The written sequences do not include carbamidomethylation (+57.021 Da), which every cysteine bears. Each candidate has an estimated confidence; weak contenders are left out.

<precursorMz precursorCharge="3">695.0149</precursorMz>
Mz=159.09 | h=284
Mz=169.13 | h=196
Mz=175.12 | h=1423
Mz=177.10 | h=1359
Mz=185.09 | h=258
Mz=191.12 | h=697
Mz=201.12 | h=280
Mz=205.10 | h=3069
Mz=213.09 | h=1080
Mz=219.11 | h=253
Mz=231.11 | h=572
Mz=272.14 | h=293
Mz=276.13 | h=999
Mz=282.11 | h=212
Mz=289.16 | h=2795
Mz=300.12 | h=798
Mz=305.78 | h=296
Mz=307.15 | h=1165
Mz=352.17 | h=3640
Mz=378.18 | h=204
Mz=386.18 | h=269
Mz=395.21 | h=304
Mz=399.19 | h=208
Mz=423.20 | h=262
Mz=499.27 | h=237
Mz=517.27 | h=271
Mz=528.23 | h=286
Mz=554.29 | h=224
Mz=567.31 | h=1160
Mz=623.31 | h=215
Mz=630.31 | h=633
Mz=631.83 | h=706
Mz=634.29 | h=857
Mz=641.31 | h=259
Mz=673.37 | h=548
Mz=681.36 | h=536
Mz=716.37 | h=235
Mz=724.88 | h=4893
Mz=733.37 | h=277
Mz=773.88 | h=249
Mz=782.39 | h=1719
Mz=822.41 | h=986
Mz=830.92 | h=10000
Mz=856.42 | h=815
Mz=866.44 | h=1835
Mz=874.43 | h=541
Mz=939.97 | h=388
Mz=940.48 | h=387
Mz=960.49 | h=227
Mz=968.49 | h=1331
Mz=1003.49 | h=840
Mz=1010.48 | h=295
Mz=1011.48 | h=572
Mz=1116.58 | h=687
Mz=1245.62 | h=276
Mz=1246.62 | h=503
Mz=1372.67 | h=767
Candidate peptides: {"FGFAPDSVELFAERVENR": "secure, 99%"}
PTMs: none
Molecular formula: C94H139N25O29
Calculated monoisotopic mass: 2082.0171 Da
Mass error: +2.8 ppm
Share of listed intensity explained: 84%
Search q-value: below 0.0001
Identified fragments:
Mz=159.09 | h=284 | ion=n/a
Mz=169.13 | h=196 | ion=n/a
Mz=175.12 | h=1423 | ion=y1
Mz=177.10 | h=1359 | ion=a2
Mz=185.09 | h=258 | ion=int PD-CO
Mz=191.12 | h=697 | ion=int FA-CO
Mz=201.12 | h=280 | ion=n/a
Mz=205.10 | h=3069 | ion=b2
Mz=213.09 | h=1080 | ion=int PD
Mz=219.11 | h=253 | ion=int FA
Mz=231.11 | h=572 | ion=n/a
Mz=272.14 | h=293 | ion=y2-NH3
Mz=276.13 | h=999 | ion=int GFA
Mz=282.11 | h=212 | ion=int PDS-H2O
Mz=289.16 | h=2795 | ion=y2
Mz=300.12 | h=798 | ion=int PDS
Mz=305.78 | h=296 | ion=n/a
Mz=307.15 | h=1165 | ion=n/a
Mz=352.17 | h=3640 | ion=b3
Mz=378.18 | h=204 | ion=n/a
Mz=386.18 | h=269 | ion=n/a
Mz=395.21 | h=304 | ion=a4
Mz=399.19 | h=208 | ion=int PDSV
Mz=423.20 | h=262 | ion=b4
Mz=499.27 | h=237 | ion=y4-H2O
Mz=517.27 | h=271 | ion=y4
Mz=528.23 | h=286 | ion=int PDSVE
Mz=554.29 | h=224 | ion=n/a
Mz=567.31 | h=1160 | ion=y9^2
Mz=623.31 | h=215 | ion=y10-NH3^2
Mz=630.31 | h=633 | ion=n/a
Mz=631.83 | h=706 | ion=y10^2
Mz=634.29 | h=857 | ion=n/a
Mz=641.31 | h=259 | ion=int PDSVEL
Mz=673.37 | h=548 | ion=y5
Mz=681.36 | h=536 | ion=y11^2
Mz=716.37 | h=235 | ion=y12-NH3^2
Mz=724.88 | h=4893 | ion=y12^2
Mz=733.37 | h=277 | ion=n/a
Mz=773.88 | h=249 | ion=y13-NH3^2
Mz=782.39 | h=1719 | ion=y13^2
Mz=822.41 | h=986 | ion=y14-NH3^2
Mz=830.92 | h=10000 | ion=y14^2
Mz=856.42 | h=815 | ion=y7-NH3
Mz=866.44 | h=1835 | ion=y15^2
Mz=874.43 | h=541 | ion=n/a
Mz=939.97 | h=388 | ion=y16^2
Mz=940.48 | h=387 | ion=n/a
Mz=960.49 | h=227 | ion=n/a
Mz=968.49 | h=1331 | ion=y17^2
Mz=1003.49 | h=840 | ion=y8-NH3
Mz=1010.48 | h=295 | ion=n/a
Mz=1011.48 | h=572 | ion=n/a
Mz=1116.58 | h=687 | ion=y9-NH3
Mz=1245.62 | h=276 | ion=y10-NH3
Mz=1246.62 | h=503 | ion=n/a
Mz=1372.67 | h=767 | ion=n/a
Likely also present: THFLMPFPVNYVGECIR (3+, m/z 694.01): b3 = 386.18, b5 = 630.31, y6 = 733.37, b7 = 874.43, y8 = 1010.48

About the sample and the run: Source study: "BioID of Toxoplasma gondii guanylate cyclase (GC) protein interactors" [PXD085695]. The sample derives from Toxoplasma gondii RH. Conditions of this sample: strain: RH; material: tachyzoites (purified from human foreskin fibroblasts); treatment: biotin 160 µM; time: 18 h; medium: D10 medium on human foreskin fibroblasts; extract: streptavidin pull-down of biotinylated proteins, on-bead trypsin digest. The proteins were cleaved with trypsin. The spectra were recorded on Q Exactive.